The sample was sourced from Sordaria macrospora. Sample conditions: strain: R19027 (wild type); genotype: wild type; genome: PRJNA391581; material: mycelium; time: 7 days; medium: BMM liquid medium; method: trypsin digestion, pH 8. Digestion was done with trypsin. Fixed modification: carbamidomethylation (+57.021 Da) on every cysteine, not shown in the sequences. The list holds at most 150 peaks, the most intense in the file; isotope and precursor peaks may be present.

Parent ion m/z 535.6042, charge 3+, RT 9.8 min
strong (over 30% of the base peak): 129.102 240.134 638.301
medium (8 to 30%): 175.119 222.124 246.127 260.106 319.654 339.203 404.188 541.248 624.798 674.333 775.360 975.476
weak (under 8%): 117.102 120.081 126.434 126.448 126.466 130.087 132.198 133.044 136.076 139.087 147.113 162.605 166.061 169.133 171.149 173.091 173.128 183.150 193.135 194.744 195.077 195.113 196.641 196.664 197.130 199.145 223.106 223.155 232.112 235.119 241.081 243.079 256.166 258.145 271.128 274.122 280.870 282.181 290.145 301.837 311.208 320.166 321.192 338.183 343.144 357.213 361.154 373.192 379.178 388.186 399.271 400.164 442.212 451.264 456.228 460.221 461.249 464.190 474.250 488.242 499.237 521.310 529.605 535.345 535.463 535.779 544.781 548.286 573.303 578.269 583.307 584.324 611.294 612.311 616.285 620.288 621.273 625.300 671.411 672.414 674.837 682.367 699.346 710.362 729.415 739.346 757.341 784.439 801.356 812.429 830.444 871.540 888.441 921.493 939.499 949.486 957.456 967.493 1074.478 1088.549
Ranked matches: {"EKVCISLHPHNDR": "firm, 99%"}
Modifications: only the fixed ones
Monoisotopic mass: 1603.7889 Da
Precursor mass error: +1.2 ppm
Explained intensity: 64%
Backbone bonds with an ion: 11 of 12
From protein: 2-isopropylmalate synthase (SMACR_05453, A0A8S8ZLV2)
Residues: 243-255
Organism: Sordaria macrospora
Assignments: {"638.301": "y5", "240.134": "b2-H2O", "775.360": "y6", "975.476": "y8", "175.119": "y1", "674.333": "y11++", "541.248": "y4", "319.654": "y5++", "339.203": "b3-H2O", "624.798": "y10++", "246.127": "internal-CI-CO", "260.106": "internal-VC", "404.188": "y3", "357.213": "b3", "488.242": "y8++", "235.119": "internal-HP", "888.441": "y7", "388.186": "y6++", "258.145": "b2", "812.429": "b7-H2O", "271.128": "y4++", "361.154": "internal-CIS", "544.781": "y9++", "274.122": "internal-CI", "343.144": "internal-CIS-H2O", "949.486": "b8-H2O", "338.183": "internal-SLH", "464.190": "internal-PHND", "373.192": "internal-VCI", "621.273": "y5-NH3", "529.605": "p-H2O+++", "612.311": "b5-H2O", "616.285": "y10-NH3++", "460.221": "internal-VCIS", "699.346": "b6-H2O", "957.456": "y8-H2O", "674.837": "y11++ M+1", "133.044": "immonium C(cam)", "830.444": "b7", "625.300": "y10++ M+1", "451.264": "internal-ISLH", "620.288": "y5-H2O", "290.145": "y2", "379.178": "y6-H2O++", "499.237": "b4-H2O", "232.112": "internal-VC-CO"}